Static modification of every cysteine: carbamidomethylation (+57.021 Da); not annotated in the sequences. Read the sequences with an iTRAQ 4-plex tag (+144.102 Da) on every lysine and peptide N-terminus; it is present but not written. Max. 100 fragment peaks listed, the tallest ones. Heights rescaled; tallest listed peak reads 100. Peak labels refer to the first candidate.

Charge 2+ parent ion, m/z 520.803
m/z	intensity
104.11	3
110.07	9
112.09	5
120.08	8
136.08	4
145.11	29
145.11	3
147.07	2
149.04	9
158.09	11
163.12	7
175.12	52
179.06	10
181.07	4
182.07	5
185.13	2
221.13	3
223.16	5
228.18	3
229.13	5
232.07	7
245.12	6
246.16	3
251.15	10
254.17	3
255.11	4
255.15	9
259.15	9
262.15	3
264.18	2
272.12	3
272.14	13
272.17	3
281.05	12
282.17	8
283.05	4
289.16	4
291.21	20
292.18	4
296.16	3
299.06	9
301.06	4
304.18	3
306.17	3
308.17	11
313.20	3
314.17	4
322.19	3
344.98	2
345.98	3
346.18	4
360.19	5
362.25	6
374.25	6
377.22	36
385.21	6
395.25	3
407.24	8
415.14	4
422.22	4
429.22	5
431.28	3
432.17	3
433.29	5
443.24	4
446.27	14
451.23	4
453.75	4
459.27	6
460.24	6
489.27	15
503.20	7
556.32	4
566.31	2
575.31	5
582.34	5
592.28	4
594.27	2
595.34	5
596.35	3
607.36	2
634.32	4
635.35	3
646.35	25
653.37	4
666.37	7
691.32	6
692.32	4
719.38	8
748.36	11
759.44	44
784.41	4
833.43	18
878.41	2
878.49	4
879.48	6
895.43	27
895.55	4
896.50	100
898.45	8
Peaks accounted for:
- imm H, 110.07
- imm R-NH3, 112.09
- tag ion, 145.11
- y1-NH3, 158.09
- y1, 175.12
- y2-NH3, 245.12
- a1, 254.17
- y2, 262.15
- internal-AEA, 272.12
- b1, 282.17
- b4-H2O++, 289.16
- internal-LAE-H2O, 296.16
- internal-LAE, 314.17
- internal-LAEA, 385.21
- b2, 395.25
- y4, 446.27
- y5, 575.31
- b4, 595.34
- y6, 646.35
- b5, 666.37
- y7, 759.44
Proposed peptides:
* HLAEAISR - almost certain
Modifications: only the fixed ones
Chemical formula: C42[13C]3H77N14[15N]O13
Calculated mass: 1039.5896 Da
Protein: Outer dynein arm-docking complex subunit 2 (Odad2, B2RY50)
Protein positions: 934-941
Organism: Mus musculus
Order taken from the database: none

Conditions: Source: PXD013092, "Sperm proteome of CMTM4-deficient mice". Biological source: Mus musculus. Sample details: material: sperm; itraq mix: Cmtm4 knockout and wild type. Protease: trypsin. Spectrometer: Q Exactive.